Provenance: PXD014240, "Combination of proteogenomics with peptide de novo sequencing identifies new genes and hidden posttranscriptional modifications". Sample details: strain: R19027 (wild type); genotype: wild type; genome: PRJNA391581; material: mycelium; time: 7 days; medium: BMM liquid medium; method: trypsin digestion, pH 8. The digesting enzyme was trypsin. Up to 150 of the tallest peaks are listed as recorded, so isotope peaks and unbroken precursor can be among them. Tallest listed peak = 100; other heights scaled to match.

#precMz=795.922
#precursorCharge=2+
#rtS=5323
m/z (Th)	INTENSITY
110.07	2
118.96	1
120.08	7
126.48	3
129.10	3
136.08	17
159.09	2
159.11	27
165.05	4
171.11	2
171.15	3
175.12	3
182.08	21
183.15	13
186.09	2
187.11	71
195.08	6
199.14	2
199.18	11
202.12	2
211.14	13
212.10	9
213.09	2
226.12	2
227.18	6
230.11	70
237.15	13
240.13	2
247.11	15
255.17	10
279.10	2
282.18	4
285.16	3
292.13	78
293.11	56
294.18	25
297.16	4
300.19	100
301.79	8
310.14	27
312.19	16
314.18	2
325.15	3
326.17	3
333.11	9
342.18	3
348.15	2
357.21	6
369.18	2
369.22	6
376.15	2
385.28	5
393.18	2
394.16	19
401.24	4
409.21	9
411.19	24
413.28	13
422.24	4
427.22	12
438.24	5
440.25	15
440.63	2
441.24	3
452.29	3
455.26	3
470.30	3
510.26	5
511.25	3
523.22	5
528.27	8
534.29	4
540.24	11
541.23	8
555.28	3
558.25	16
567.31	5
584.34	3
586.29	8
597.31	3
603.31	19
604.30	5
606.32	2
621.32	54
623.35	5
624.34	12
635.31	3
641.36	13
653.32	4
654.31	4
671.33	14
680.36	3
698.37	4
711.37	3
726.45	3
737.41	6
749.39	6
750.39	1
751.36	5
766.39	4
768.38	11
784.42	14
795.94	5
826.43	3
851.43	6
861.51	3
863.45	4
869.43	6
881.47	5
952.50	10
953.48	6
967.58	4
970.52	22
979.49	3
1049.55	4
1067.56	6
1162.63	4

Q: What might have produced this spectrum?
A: SVLIGNGLTDPLTQY 99%

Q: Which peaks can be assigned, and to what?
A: 300.19 (b(3)), 292.13 (y(2)-H2O), 187.11 (b(2)), 230.11 (TQ internal), 293.11 (y(2)-NH3), 621.32 (y(5)), 310.14 (y(2)), 159.11 (a(2)), 294.18 (PLT-H2O internal), 411.19 (y(3)), 970.52 (b(10)), 182.08 (y(1)), 603.31 (y(5)-H2O), 394.16 (y(3)-NH3), 136.08 (Y immonium), 312.19 (PLT internal), 440.25 (PLTQ internal), 183.15 (PL-CO internal), 641.36 (b(7)), 211.14 (PL internal), 413.28 (b(4)), 624.34 (b(7)-NH3), 427.22 (LTDP internal), 199.18 (LI-CO internal), 212.10 (TQ-H2O internal), 227.18 (LI internal), 623.35 (b(7)-H2O), 385.28 (a(4)), 604.30 (y(5)-NH3), 567.31 (b(6)-NH3), 1049.55 (b(11)-H2O), 282.18 (b(3)-H2O), 470.30 (b(5)), 285.16 (IGN internal), 342.18 (IGNG internal), 326.17 (DPL internal), 584.34 (b(6)), 452.29 (b(5)-H2O), 213.09 (DP internal), 202.12 (TQ-CO internal), 393.18 (y(3)-H2O), 171.11 (IG internal)

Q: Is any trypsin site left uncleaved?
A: No, none.

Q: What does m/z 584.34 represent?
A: The identity of the m/z 584.34 peak is b(6): the first 6 residues (SVLIGN), charge 1+.